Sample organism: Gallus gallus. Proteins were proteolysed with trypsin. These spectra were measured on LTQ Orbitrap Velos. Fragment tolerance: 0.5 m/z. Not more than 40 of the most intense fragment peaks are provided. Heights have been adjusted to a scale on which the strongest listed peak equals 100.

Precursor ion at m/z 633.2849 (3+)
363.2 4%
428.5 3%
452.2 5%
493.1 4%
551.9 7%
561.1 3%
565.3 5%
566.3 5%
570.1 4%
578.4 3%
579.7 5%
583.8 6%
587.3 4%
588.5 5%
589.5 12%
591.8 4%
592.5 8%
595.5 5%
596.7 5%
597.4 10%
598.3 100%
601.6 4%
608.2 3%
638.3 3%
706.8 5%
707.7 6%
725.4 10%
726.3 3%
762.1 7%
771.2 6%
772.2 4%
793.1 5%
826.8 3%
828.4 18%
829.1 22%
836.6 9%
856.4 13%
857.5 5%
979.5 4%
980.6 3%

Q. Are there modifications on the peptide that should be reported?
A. Yes - carbamidomethylation on C11.

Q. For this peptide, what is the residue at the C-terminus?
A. R (arginine).

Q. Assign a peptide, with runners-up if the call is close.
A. NQDQHGSFKMC[+57.0215]LNYR
P(correct): 0.99
Close rivals: none in contention

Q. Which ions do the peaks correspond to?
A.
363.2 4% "unknown"
428.5 3% "unknown"
452.2 5% "y3"
493.1 4% "unknown"
551.9 7% "unknown"
561.1 3% "unknown"
565.3 5% "y4"
566.3 5% "y8^2+"
570.1 4% "unknown"
578.4 3% "unknown"
579.7 5% "unknown"
583.8 6% "unknown"
587.3 4% "b10^2+"
588.5 5% "unknown"
589.5 12% "y14-H2O^3+"
591.8 4% "unknown"
592.5 8% "unknown"
595.5 5% "unknown"
596.7 5% "unknown"
597.4 10% "unknown"
598.3 100% "unknown"
601.6 4% "unknown"
608.2 3% "unknown"
638.3 3% "y10^2+"
706.8 5% "y11^2+"
707.7 6% "unknown"
725.4 10% "y5"
726.3 3% "y5 M+1"
762.1 7% "unknown"
771.2 6% "unknown"
772.2 4% "unknown"
793.1 5% "unknown"
826.8 3% "unknown"
828.4 18% "y13^2+"
829.1 22% "unknown"
836.6 9% "unknown"
856.4 13% "y6"
857.5 5% "y6 M+1"
979.5 4% "unknown"
980.6 3% "unknown"

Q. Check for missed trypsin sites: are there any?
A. Cleavage was missed after K9, for a total of 1.

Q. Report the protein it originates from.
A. VWFD domain-containing protein (MUC5ACL, A0A8V0ZTK4), residues 1919 to 1933.

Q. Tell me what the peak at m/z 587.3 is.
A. m/z 587.3 represents b10^2+, namely the first 10 residues (NQDQHGSFKM), charge 2+.

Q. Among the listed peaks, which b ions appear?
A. b10.